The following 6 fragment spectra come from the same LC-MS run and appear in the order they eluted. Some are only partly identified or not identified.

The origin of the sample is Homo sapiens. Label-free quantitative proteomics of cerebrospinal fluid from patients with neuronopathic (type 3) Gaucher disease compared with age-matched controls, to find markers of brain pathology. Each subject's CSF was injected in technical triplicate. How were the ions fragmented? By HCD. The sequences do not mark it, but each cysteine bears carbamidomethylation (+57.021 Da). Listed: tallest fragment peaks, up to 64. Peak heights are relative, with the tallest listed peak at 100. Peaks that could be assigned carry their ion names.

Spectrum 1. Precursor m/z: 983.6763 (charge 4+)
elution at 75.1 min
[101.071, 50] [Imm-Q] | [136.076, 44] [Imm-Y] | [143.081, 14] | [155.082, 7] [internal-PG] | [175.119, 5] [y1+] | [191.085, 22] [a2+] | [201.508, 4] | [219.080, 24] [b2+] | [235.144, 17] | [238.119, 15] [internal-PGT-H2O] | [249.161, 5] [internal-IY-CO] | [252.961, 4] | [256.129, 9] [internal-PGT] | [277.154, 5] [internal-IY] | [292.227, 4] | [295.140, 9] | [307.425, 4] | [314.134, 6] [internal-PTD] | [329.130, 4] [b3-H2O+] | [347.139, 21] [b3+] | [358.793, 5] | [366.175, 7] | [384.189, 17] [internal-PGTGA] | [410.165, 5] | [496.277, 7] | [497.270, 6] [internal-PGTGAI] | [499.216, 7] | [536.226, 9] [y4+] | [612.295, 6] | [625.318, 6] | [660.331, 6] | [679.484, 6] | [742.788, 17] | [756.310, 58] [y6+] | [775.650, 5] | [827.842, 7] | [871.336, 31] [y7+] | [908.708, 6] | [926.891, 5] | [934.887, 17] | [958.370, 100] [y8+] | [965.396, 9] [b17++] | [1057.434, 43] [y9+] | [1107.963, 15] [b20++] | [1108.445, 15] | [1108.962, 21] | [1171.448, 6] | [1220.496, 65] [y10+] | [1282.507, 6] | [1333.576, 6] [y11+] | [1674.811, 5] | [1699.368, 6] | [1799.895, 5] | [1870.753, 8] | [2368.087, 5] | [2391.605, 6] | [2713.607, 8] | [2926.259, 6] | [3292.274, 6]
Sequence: SMQPGSDQNHFCQPTDVAVDPGTGAIYVSDGYCNSR isolated at M+1 [90%]
Protein match: Peptidyl-glycine alpha-amidating monooxygenase (PAM, P19021)
Protein's organism: Homo sapiens

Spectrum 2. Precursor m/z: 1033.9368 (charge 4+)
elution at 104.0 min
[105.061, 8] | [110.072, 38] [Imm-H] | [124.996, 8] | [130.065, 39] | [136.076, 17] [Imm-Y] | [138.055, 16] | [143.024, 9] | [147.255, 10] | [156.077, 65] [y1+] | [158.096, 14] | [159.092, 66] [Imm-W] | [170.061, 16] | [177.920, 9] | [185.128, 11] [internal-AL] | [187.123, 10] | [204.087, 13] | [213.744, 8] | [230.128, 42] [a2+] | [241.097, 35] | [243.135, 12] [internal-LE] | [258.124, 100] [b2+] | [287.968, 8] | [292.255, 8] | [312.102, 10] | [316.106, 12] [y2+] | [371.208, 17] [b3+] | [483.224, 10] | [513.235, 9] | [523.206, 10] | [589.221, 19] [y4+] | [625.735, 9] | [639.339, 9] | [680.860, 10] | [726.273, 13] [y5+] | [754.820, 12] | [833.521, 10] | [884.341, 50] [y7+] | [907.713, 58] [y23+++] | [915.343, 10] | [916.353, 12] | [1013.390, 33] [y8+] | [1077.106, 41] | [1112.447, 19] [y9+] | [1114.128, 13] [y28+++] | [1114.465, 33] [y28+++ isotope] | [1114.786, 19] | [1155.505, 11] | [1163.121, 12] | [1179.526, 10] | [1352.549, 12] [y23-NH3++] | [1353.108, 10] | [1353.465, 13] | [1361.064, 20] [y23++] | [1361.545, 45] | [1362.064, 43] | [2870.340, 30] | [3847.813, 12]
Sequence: WALEEYLDEFDPCHCRPCQNGGLATVEGTHCLCH isolated at M+1 [60%] / WALEEYLDEFDPCHCRPCQN(deam)GGLATVEGTHCLCH [25%] / other [15%]
Protein match: Complement component C7 (C7, P10643)
Protein's organism: Homo sapiens

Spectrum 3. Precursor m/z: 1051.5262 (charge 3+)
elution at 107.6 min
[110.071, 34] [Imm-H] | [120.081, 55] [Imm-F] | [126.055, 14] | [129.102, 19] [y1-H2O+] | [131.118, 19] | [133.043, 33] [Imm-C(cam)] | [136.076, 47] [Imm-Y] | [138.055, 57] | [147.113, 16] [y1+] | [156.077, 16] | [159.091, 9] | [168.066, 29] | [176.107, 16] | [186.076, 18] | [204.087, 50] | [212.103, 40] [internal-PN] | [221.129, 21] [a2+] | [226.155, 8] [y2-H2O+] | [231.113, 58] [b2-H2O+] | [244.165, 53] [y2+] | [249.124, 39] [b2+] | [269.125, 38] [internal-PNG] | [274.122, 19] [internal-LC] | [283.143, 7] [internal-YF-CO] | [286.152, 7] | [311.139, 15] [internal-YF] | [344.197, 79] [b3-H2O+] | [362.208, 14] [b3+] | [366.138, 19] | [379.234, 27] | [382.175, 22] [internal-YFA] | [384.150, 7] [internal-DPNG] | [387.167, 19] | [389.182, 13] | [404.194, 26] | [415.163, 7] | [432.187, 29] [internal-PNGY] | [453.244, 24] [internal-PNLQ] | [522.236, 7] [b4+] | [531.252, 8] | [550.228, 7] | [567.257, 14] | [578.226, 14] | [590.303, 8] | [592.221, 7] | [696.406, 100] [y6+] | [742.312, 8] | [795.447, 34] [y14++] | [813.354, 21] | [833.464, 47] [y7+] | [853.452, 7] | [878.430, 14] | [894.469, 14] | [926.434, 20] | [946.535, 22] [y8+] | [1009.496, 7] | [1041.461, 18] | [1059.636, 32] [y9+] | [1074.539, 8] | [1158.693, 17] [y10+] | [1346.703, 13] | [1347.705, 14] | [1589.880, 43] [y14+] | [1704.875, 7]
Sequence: FTLCPN(deam)GYYFAIDPNGYVLLHPNLQPK [70%] / FTLCPNGYYFAIDPNGYVLLHPNLQPK isolated at M+1 [20%]
Protein match: Voltage-dependent calcium channel subunit alpha-2/delta-1 (CACNA2D1, P54289)
Protein's organism: Homo sapiens

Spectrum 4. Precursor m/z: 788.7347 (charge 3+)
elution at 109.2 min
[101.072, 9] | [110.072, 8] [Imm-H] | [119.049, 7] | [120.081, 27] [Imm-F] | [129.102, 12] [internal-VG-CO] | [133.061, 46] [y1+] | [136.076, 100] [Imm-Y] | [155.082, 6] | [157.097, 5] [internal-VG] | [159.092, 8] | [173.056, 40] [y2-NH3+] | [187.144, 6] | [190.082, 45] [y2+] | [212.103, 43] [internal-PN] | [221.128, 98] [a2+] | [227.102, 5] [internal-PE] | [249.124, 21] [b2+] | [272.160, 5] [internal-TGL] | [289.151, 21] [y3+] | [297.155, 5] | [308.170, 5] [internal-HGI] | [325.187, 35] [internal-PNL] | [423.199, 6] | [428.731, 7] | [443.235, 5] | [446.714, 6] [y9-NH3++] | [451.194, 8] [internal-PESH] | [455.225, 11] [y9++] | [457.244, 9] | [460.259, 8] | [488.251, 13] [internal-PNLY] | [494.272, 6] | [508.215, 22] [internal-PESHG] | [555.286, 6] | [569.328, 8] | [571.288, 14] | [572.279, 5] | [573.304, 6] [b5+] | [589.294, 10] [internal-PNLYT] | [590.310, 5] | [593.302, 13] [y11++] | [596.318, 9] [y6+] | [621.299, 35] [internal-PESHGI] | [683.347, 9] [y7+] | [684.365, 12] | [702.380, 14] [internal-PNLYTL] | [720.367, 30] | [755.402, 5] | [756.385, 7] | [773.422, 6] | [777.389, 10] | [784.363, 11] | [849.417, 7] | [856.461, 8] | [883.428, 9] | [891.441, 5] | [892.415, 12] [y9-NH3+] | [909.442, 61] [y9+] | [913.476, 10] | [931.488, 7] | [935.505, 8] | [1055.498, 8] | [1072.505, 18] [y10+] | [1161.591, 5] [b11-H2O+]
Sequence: TFPNLYTLATGLYPESHGIVGN [90%]
Protein match: Autotaxin (ENPP2, Q13822)
Protein's organism: Homo sapiens

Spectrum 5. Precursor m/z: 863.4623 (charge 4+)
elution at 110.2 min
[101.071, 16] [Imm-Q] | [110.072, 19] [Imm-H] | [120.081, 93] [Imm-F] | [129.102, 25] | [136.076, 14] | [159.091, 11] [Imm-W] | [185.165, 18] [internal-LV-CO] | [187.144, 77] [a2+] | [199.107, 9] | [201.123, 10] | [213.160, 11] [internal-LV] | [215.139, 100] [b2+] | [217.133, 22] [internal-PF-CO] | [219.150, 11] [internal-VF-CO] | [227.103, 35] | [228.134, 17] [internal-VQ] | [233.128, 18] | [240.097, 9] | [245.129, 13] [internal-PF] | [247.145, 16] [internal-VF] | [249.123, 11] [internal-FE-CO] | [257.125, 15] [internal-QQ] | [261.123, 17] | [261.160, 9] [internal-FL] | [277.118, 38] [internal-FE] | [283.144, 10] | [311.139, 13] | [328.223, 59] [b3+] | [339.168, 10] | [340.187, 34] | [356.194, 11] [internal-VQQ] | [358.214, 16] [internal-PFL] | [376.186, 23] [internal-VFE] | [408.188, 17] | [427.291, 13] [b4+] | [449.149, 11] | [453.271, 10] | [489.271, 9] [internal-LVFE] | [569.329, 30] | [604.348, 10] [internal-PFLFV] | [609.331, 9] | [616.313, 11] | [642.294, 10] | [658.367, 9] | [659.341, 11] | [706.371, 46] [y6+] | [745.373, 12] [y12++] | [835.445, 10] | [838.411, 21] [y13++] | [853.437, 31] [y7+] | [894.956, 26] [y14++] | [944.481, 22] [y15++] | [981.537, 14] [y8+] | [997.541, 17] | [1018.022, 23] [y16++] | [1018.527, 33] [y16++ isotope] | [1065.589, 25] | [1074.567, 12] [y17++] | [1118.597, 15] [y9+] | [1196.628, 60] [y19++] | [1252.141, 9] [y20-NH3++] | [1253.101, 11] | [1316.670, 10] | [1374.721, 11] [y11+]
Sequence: TLLVFEVQQPFLFVLWDQQHKFPVFMGR isolated at M+1 [90%]
Protein match: Plasma protease C1 inhibitor (SERPING1, P05155)
Protein's organism: Homo sapiens

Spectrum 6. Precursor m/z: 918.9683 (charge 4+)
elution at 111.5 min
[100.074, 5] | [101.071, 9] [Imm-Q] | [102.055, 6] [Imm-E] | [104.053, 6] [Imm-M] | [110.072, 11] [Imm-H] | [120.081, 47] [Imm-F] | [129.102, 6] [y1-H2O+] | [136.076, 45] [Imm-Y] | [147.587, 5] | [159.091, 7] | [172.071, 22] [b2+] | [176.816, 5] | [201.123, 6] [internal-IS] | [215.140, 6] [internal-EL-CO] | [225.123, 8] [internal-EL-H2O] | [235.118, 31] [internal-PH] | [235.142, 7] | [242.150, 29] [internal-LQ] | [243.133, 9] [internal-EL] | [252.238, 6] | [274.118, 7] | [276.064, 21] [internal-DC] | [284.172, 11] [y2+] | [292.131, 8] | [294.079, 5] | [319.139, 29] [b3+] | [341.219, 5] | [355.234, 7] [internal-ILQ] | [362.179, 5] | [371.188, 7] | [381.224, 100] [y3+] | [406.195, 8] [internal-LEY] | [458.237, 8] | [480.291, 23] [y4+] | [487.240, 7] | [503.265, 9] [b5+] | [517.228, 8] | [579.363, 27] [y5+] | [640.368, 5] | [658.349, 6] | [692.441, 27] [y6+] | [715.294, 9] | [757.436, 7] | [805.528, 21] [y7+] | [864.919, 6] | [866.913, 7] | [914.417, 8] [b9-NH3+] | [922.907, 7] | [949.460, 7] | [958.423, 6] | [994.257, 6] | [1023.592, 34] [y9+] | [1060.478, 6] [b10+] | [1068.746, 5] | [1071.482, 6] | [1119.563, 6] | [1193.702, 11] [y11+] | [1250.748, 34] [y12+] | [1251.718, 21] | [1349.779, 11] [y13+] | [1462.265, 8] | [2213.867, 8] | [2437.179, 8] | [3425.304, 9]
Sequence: GNFLAANDQELDCDILQLEYVGGISMLIVVPHK isolated at M+1 [90%]
Protein match: Heparin cofactor 2 (SERPIND1, P05546)
Protein's organism: Homo sapiens